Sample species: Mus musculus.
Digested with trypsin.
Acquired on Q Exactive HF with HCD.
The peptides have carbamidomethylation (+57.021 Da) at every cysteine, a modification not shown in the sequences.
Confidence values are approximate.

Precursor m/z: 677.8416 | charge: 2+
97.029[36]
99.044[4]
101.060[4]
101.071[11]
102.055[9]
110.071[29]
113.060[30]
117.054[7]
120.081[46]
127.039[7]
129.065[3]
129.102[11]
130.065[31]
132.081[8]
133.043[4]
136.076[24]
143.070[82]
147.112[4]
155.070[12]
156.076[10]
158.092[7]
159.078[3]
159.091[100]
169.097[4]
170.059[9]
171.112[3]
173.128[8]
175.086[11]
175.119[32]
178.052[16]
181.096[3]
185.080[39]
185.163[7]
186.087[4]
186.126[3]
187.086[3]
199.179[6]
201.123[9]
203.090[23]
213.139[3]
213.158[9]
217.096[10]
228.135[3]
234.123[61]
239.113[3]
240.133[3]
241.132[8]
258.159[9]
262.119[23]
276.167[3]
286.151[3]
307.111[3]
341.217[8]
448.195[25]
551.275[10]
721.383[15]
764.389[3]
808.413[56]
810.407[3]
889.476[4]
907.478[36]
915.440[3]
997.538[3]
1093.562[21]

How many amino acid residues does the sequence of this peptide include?
The peptide has 12 residues.

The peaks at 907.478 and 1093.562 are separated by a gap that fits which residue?
Gap 186.084: tryptophan (W), residue mass 186.079.

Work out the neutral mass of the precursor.
The calculation (m/z − 1.00728) × 2 returns 1353.669 Da.

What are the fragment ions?
* 120.08 = imm(F)
* 158.09 = y1-NH3
* 159.09 = imm(W)
* 171.11 = internal-GL
* 173.13 = internal-LS-CO
* 175.12 = y1
* 201.12 = internal-LS
* 234.12 = a2
* 258.16 = y2-H2O
* 262.12 = b2
* 276.17 = y2
* 448.20 = b3
* 551.28 = y5
* 721.38 = y7
* 808.41 = y8
* 889.48 = y9-H2O
* 907.48 = y9
* 1093.56 = y10

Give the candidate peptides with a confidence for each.
NFWVSGLSSTTR - confident, 99%

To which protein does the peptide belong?
Scaffold attachment factor B1 (Safb, D3YXK2), residues 429 to 440.

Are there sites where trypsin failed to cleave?
There are none.